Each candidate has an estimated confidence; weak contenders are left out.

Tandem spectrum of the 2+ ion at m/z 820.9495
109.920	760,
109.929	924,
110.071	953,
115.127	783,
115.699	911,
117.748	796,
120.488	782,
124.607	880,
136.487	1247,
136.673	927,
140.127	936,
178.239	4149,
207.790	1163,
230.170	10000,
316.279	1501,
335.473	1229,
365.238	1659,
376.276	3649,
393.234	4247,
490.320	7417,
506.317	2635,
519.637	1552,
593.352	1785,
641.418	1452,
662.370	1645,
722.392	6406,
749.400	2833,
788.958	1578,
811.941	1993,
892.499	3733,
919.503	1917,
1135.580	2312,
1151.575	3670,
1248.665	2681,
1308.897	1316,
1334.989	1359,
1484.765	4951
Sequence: (tmt)-YLSEVASGDNK(tmt)
Confidence in the match: 0.99
Modified residues: a TMT 6/10/11-plex tag on the N-terminus and a TMT 6/10/11-plex tag on K11 | Elemental formula: C66[13C]8H119N15[15N]2O24 | Monoisotopic mass: 1639.8823 Da | Share of listed intensity explained: 66% | Cleavages seen: 8 of 10 | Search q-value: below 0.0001 | From protein: 14-3-3 domain-containing protein (YWHAB, A0ABI7YDN1) | Residues: 160-170 | Organism: Felis catus | Measured neutral mass: 1639.884 Da | Stretches of unproven order: V5-A6, G8-D9
Peak annotations:
109.920	760 [?],
109.929	924 [?],
110.071	953 [?],
115.127	783 [?],
115.699	911 [?],
117.748	796 [?],
120.488	782 [?],
124.607	880 [?],
136.487	1247 [?],
136.673	927 [?],
140.127	936 [?],
178.239	4149 [?],
207.790	1163 [?],
230.170	10000 [cleaved tag],
316.279	1501 [?],
335.473	1229 [?],
365.238	1659 [a1],
376.276	3649 [y1],
393.234	4247 [b1],
490.320	7417 [y2],
506.317	2635 [b2],
519.637	1552 [?],
593.352	1785 [b3],
641.418	1452 [?],
662.370	1645 [y4],
722.392	6406 [b4],
749.400	2833 [y5],
788.958	1578 [?],
811.941	1993 [prec-H2O(2+)],
892.499	3733 [b6],
919.503	1917 [y7],
1135.580	2312 [y9],
1151.575	3670 [b9],
1248.665	2681 [y10],
1308.897	1316 [?],
1334.989	1359 [?],
1484.765	4951 [?]

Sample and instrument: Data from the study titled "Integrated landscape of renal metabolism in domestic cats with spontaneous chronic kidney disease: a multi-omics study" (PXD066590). Organism of origin: Felis catus. Enzyme used for proteolysis: trypsin. Measured on Orbitrap Fusion Lumos.